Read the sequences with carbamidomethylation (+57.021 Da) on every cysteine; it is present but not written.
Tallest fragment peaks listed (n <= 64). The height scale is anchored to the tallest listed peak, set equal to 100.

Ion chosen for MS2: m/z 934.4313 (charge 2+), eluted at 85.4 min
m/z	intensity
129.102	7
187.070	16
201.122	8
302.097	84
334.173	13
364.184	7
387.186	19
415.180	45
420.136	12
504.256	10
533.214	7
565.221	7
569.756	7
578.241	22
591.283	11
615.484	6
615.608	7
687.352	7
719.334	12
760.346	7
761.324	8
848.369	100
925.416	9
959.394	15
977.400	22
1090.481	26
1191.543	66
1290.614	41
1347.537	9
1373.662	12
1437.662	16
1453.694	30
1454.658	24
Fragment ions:
- y7, 848.369
- b3, 302.097
- y10, 1191.543
- b4, 415.180
- y11, 1290.614
- y12, 1453.694
- y9, 1090.481
- b5, 578.241
- y8, 977.400
- a4, 387.186
- b2, 187.070
- y8-H2O, 959.394
- y5, 591.283
- y4, 504.256
- precursor-H2O++, 925.416
- VT internal, 201.122
- b7-H2O, 760.346
- y1-H2O, 129.102
- YVT internal, 364.184
Call: DADIYVTLEPCSHYGK 0.99
Mods: only the fixed ones | Molecular formula: C82H122N20O28S | Calculated monoisotopic mass: 1866.8458 Da | Share of listed intensity explained: 79% | Cleavages seen: 10 of 15 | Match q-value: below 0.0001 | Source protein: Riboflavin biosynthesis protein RibD (BATR1942_09520, A0ABN3ZES1) | Protein positions: 64-79 | Species: Bacillus atrophaeus

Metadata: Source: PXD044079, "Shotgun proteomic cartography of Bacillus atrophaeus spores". The biological material was derived from Bacillus atrophaeus ATCC 9372. Experimental condition: strain: ATCC 9372; material: spores; extract: SDS-PAGE single band, trypsin digest. Protease for the digest: trypsin. The experiment used Q Exactive HF as its mass spectrometer.